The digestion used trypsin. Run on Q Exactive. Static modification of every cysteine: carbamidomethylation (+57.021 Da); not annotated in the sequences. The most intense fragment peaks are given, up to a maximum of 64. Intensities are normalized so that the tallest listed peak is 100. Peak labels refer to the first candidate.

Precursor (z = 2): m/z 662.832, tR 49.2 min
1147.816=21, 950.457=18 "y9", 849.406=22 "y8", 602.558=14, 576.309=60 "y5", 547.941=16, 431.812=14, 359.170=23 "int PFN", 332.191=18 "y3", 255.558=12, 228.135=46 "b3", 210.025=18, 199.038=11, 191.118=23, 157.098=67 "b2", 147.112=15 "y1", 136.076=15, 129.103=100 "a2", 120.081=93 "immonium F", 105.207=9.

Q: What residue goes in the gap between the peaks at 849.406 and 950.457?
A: The spacing of 101.051 matches threonine (T), whose residue mass is 101.048.

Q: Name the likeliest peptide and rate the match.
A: {"GVAFTDGTPFNAK": "99%"}